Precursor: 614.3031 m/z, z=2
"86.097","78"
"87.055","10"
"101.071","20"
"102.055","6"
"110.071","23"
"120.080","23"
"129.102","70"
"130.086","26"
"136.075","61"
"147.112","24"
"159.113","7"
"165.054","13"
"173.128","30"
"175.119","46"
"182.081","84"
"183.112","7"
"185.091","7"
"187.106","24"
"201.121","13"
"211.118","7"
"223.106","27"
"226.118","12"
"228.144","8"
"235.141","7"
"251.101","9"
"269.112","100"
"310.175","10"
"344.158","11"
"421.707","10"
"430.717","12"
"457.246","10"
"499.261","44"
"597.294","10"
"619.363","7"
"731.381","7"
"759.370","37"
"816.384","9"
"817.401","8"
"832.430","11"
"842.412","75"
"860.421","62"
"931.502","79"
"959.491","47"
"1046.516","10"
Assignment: ARPSSPYTVSY
ID confidence: firm, 99%
Chemical formula: C55H82N14O18; Theoretical neutral mass: 1226.5932 Da; Error: -1.2 ppm; Explained intensity: 57%; Backbone bonds with an ion: 7 of 10; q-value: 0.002; Protein: Pleiotropic ABC efflux transporter of multiple drugs (PDR5, P33302); Organism: Saccharomyces cerevisiae; Neutral mass: 1226.592 Da
Labelled peaks:
| m/z | ion |
|---|---|
| 136.075 | Imm-Y |
| 159.113 | int(VS-CO) |
| 173.128 | int(TV-CO) |
| 182.081 | y_1 |
| 183.112 | int(TV-H2O) |
| 185.091 | int(PS) |
| 187.106 | int(VS) |
| 201.121 | int(TV) |
| 211.118 | b_2-NH3 |
| 228.144 | b_2 |
| 251.101 | y_2-H2O |
| 269.112 | y_2 |
| 421.707 | b_8-H2O^2 |
| 430.717 | b_8^2 |
| 499.261 | b_5 |
| 731.381 | a_7 |
| 759.370 | b_7 |
| 816.384 | y_7 |
| 832.430 | a_8 |
| 842.412 | b_8-H2O |
| 860.421 | b_8 |
| 959.491 | b_9 |
| 1046.516 | b_10 |

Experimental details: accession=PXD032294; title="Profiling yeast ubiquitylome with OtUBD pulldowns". The biological source of the sample is Saccharomyces cerevisiae. The sample: material: whole cell lysate, affinity pulldown eluate; medium: YPD; time: mid-exponential phase. The peptides come from proteins digested with trypsin. Note that the instrument was Q Exactive.